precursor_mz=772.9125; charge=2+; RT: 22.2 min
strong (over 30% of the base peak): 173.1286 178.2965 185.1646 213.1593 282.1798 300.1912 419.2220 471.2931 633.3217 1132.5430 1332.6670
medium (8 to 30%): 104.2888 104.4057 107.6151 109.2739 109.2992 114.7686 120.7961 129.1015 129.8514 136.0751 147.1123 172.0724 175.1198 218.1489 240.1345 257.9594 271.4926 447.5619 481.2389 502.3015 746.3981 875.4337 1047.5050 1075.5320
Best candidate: LVSIGAEEIVDGNTK
Confidence: almost certain
Elemental formula: C66H113N17O25
Backbone bonds with an ion: 9 of 14
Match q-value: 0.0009
Neutral mass: 1543.810 Da
Ion assignments: y1-H2O+ (129.1015), y1+ (147.1123), GN internal (172.0724), a2+ (185.1646), b2+ (213.1593), b3-H2O+ (282.1798), b3+ (300.1912), y4+ (419.2220), y6+ (633.3217), y7+ (746.3981), y8+ (875.4337), y10+ (1075.5320), y11+ (1132.5430), y13+ (1332.6670)

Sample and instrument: The sample comes from Xenopus laevis. The sample: material: egg extract replicating chromatin; fraction: band 06. The sample was digested using trypsin. The mass spectrometer used for acquisition was Orbitrap Fusion Lumos.